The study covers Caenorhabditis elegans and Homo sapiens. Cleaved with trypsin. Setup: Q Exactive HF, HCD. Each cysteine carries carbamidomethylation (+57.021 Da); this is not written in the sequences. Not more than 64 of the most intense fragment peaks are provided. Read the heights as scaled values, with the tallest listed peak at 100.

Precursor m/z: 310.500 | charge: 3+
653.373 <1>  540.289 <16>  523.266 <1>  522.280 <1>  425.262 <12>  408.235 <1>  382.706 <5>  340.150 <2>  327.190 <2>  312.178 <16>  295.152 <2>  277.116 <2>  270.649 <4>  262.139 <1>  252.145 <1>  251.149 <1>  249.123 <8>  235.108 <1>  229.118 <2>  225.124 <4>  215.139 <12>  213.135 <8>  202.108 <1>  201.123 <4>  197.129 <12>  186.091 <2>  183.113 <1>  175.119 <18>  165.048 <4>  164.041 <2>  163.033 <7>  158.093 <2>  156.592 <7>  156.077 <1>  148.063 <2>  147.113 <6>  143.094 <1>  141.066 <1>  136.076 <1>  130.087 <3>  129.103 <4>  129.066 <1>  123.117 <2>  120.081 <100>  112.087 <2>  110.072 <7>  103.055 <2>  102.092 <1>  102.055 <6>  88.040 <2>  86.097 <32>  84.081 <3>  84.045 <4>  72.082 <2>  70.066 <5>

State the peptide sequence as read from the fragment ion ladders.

Precursor (3+) at m/z 310.500: neutral mass 928.478 Da.

y ions: C-terminus first, starting mass water plus a proton (19.018):
y1 175.119: +156.101 = R
y2 312.178: +137.059 = H
y3 425.262: +113.084 = L/I
y4 540.289: +115.027 = D
y5 653.373: +113.084 = L/I
Last y ion to MH+: 276.11 = a mass that would fit E + F

Together the steps give (276.11 Da)LDLHR, with each open stretch written as its mass. L is written for L/I.

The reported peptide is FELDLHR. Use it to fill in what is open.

276.11 Da is FE, whose residues add up to 276.111.
The peptide's calculated mass is 928.477 Da.

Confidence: 0.99
Peaks accounted for: y1 = 175.119, y2 = 312.178, y2^2 = 156.592, y3 = 425.262, y3^2 = 213.135, y4 = 540.289, y4^2 = 270.649, y5 = 653.373, y5^2 = 327.190, b2 = 277.116, y1-17 = 158.093, y2-17 = 295.152, y3-17 = 408.235, y4-18 = 522.280, y4-17 = 523.266, y6-18^2 = 382.706, a2 = 249.123, int(LD-28) = 201.123, int(LD) = 229.118, int(LH) = 251.149, imm(E-18) = 84.045, imm(L/I) = 86.097, imm(D) = 88.040, imm(E) = 102.055, imm(H) = 110.072, imm(R-17) = 112.087, imm(F) = 120.081